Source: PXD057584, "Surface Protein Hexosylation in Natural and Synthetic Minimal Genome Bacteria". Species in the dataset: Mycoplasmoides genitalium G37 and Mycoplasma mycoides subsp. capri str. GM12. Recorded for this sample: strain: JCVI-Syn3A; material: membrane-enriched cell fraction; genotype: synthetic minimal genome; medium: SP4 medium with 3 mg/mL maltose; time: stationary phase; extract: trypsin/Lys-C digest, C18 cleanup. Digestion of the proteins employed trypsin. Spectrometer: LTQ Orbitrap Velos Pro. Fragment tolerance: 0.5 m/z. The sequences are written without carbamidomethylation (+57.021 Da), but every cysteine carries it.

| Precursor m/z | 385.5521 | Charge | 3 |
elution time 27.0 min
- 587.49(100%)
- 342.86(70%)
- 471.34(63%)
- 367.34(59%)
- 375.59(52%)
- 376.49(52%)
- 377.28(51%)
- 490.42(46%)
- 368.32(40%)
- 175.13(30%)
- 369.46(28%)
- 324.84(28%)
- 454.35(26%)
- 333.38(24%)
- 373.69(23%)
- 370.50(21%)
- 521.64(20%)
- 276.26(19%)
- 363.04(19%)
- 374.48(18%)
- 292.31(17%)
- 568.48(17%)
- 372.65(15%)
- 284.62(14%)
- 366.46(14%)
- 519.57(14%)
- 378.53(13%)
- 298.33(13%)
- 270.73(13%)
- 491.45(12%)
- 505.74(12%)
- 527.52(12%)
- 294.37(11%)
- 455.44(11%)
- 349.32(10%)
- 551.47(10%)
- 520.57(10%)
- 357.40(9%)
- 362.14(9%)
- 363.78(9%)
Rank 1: LKDNPPITEK 99%
Chemical formula: C51H87N13O17
Precursor error: +0.2 ppm
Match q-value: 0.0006
From protein: Uncharacterized protein (TS59_0409, A0AAE2JTR3)
Specificity: one end was not made by the enzyme
Stretches of unproven order: K2-D3, E9-K10
Fragment assignments: 276.26 [y(2)], 294.37 [y(5) 2+], 333.38 [b(6) 2+], 342.86 [y(6) 2+], 357.40 [b(3)], 377.28 [y(3)], 454.35 [b(4)-NH3], 455.44 [b(4)-NH3 isotope], 471.34 [b(4)], 490.42 [y(4)], 491.45 [y(4) isotope], 521.64 [y(9) 2+], 568.48 [b(5)], 587.49 [y(5)]